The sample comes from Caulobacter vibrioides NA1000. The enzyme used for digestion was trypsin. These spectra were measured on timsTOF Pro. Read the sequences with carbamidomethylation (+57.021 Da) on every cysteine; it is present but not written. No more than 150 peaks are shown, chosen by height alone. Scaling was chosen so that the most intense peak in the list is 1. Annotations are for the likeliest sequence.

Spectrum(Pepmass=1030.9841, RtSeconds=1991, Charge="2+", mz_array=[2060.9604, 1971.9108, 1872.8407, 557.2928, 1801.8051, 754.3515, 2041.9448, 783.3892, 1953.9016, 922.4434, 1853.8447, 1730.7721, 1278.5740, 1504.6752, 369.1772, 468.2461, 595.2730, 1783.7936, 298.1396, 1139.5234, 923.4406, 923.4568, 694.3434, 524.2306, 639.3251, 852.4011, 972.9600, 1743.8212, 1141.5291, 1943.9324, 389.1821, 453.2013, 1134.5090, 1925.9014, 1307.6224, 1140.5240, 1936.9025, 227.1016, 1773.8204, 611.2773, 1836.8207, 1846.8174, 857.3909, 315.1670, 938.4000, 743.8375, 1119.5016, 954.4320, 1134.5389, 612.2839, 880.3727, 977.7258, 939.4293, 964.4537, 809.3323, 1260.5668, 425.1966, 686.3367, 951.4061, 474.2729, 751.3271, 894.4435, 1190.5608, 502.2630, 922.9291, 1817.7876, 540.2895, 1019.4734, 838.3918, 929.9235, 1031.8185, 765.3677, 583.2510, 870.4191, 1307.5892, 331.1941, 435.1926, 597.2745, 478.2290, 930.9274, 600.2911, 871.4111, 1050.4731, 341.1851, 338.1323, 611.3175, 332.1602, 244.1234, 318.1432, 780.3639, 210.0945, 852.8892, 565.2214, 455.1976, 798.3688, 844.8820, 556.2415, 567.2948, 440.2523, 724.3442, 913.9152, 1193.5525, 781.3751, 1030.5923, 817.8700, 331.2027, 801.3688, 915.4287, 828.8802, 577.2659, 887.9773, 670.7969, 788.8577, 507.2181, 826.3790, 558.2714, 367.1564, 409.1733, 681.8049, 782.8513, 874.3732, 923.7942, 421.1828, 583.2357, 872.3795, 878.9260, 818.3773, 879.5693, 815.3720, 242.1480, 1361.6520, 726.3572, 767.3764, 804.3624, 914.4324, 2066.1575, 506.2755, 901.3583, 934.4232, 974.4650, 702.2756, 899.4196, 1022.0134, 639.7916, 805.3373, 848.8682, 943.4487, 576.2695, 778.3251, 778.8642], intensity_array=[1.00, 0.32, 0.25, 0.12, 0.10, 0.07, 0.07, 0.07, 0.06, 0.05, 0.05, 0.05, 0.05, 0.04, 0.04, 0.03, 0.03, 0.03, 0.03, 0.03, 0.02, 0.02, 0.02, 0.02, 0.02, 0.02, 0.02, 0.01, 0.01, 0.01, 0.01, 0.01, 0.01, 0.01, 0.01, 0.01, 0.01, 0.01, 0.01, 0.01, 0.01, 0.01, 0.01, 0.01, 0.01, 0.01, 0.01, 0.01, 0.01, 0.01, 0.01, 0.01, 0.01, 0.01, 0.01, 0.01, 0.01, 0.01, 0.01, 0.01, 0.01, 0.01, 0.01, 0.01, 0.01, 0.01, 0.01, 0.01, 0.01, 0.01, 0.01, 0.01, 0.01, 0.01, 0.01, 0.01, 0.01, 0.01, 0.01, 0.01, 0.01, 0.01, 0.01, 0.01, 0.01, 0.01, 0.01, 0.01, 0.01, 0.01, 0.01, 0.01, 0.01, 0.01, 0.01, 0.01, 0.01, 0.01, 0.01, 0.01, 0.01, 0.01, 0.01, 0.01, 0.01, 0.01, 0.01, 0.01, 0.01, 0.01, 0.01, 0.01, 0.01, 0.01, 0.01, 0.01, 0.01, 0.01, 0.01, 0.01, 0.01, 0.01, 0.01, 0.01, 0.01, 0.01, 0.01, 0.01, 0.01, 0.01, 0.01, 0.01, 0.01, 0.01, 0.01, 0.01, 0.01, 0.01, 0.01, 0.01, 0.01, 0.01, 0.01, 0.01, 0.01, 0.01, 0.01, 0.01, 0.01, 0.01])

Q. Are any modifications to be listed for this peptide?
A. The answer is no.

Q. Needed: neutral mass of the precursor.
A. By the relation M = (m/z − 1.00728) × 2, M is 2059.954 Da.

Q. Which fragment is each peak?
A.
331.1941,y4
557.2928,y6 +PE
686.3367,y7 +E
783.3892,y8 +P
870.4191,y9 +S
1139.5234,y12 +PDG
1307.6224,y14 +PA
1743.8212,y18
318.1432,b3 +GPY
389.1821,b4 +A
502.2630,b5 +L
639.3251,b6 +H
754.3515,b7 +D
922.4434,b9 +PA
1278.5740,b13
639.7916,b13++
1504.6752,b15 +PE
801.3688,b16++ +P
1730.7721,b17 +E
1801.8051,b18 +A
1872.8407,b19 +A
1971.9108,b20 +V
242.1480,y3-H2O
1260.5668,b13-H2O
743.8375,b15-H2O++
1783.7936,b18-H2O
1953.9016,b20-H2O
474.2729,a5
726.3572,a7
894.4435,a9
1773.8204,a18
2060.9604,precursor
227.1016,int. PE
298.1396,int. PEA
332.1602,int. PYA
369.1772,int. PEAA
421.1828,int. HDPA
453.2013,int. PEPE
468.2461,int. PEAAV
583.2357,int. PDGSPE
595.2730,int. PEPEAA
923.4406,b9 13C
1140.5240,y12 13C
1141.5291,y12 13C2

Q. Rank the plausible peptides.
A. GPYALHDPAPDGSPEPEAAVA, probability 0.99

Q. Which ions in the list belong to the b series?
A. b3, b4, b5, b6, b7, b9, b13, b15, b16, b17, b18, b19 and b20.

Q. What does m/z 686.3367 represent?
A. m/z 686.3367 is assigned as y7, that is, the last 7 residues (EPEAAVA), charge 1+.